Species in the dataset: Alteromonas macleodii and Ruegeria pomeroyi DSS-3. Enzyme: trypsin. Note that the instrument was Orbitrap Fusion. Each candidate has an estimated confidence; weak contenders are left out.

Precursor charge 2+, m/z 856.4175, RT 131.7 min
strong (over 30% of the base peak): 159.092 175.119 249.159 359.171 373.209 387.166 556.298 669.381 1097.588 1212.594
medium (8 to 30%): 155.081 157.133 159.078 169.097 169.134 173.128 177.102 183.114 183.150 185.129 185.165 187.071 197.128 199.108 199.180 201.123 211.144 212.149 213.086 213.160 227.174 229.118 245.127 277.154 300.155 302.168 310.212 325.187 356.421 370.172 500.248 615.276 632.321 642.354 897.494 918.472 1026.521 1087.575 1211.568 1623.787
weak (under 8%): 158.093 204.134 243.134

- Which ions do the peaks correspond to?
  175.119: y1 +R
556.298: y4 +PFH
669.381: y5 +L
897.494: y7 +DL
1212.594: y10 +DAE
387.166: b4
500.248: b5 +I
615.276: b6 +D
158.093: y1-17
155.081: a2
359.171: a4
159.078: int DA-28
183.150: int LP-28
187.071: int DA
199.180: int LL-28
201.123: int ID-28
211.144: int LP
227.174: int LL
229.118: int ID
245.127: int PF
300.155: int IDA

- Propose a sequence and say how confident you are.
  [-17.0265]-QAGFIDAEDLLPFHR (prob. 0.90)

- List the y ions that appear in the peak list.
  y1, y4, y5, y7 and y10.

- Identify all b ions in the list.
  b4, b5 and b6.

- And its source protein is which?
  DNA-binding protein, putative (SPO2581, Q5LQB2, Ruegeria pomeroyi), residues 241 to 255.